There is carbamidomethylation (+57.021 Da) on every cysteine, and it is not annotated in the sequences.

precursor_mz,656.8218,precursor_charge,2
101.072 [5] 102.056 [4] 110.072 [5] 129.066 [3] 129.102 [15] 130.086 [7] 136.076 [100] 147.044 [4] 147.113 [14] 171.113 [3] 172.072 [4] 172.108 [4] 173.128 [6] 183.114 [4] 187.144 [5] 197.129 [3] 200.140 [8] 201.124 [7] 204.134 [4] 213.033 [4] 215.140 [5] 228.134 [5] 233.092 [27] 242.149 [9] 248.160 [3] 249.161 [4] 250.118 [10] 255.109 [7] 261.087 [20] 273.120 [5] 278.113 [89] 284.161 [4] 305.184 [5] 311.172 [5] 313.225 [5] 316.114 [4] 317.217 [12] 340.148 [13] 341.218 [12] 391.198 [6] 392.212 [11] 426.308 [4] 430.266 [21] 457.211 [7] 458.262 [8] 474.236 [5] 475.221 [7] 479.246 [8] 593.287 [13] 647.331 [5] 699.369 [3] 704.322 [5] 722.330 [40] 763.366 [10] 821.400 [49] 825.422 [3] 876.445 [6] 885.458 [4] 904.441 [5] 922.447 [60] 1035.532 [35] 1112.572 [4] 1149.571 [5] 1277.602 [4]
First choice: YNLTVENSSGTK
P(correct): 99%
Competing matches: none
Calculated monoisotopic mass: 1311.6307 Da
Precursor error: -1.2 ppm
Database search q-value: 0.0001
Source protein: Titin isoform X1 (ttn.1, A0AC58GHJ4)
Protein positions: 16254-16265
Taxon: Danio rerio
Fragment ions: 136.076 [imm. Y], 278.113 [b2], 922.447 [y9], 821.400 [y8], 722.330 [y7], 1035.532 [y10], 261.087 [b2-NH3], 129.102 [y1-H2O], 147.113 [y1], 593.287 [y6], 392.212 [y4], 250.118 [a2], 200.140 [int. NL-CO], 479.246 [y5], 201.124 [int. TV], 475.221 [b4-NH3], 130.086 [y1-NH3], 173.128 [int. TV-CO], 391.198 [b3], 228.134 [int. NL], 704.322 [y7-H2O], 305.184 [y3], 1149.571 [y11], 215.140 [int. LT], 187.144 [int. LT-CO], 904.441 [y9-H2O], 474.236 [b4-H2O], 102.056 [imm. E], 183.114 [int. TV-H2O], 197.129 [int. LT-H2O], 248.160 [y2]

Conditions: The analysed material came from Danio rerio. Sample details: material: larval heads. Enzyme used for proteolysis: trypsin. Mass spectrometer: Q Exactive. Processing: isotope clusters collapsed and converted to charge 1; other peaks left as measured.